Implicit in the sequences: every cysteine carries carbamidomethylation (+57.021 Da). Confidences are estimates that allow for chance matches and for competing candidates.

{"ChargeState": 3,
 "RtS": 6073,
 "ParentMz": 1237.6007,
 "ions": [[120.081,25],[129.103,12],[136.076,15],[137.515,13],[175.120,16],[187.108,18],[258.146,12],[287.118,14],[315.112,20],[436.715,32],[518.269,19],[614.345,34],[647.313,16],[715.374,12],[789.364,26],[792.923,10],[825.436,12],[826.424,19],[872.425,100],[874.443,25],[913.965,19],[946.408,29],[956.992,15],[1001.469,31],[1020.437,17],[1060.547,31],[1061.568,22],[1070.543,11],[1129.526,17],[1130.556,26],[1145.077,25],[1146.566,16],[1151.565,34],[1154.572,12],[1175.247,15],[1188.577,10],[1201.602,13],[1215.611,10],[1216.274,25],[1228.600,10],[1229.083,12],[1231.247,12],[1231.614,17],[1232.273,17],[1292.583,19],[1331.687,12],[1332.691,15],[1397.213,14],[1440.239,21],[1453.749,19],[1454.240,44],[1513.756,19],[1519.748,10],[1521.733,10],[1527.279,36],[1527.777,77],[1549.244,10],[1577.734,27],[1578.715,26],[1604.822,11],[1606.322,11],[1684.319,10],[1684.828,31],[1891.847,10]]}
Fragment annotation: y1 at 175.120; y5 at 614.345; y7 at 826.424; y16^2 at 913.965; y20^2 at 1145.077; b2 at 187.108; b3 at 258.146; b28^2 at 1549.244; p-64^3 at 1216.274; p-18^3 at 1231.614; immonium F at 120.081; immonium Y at 136.076
Call: SVAPFGLCFNSNKIN(+0.98)AYPSVDLVM(+15.99)DKPN(+0.98)GPVWR
Conf.: 40%
Also possible: SVAPFGLCFNSN(+0.98)KINAYPSVDLVM(+15.99)DKPN(+0.98)GPVWR, 15%; SVAPFGLCFN(+0.98)SNKINAYPSVDLVM(+15.99)DKPN(+0.98)GPVWR, 10%; SVAPFGLCFNSNKINAYPSVDLVM(+15.99)DKPN(+0.98)GPVWR picked at isotope +1, 5%; none of these, 30%

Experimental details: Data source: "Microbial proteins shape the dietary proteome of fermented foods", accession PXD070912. Conditions of this sample: material: tempeh; extract: SDS lysate, S-Trap tryptic peptides. Enzyme: trypsin. Fragmentation by HCD; spectra measured on Orbitrap Exploris 480.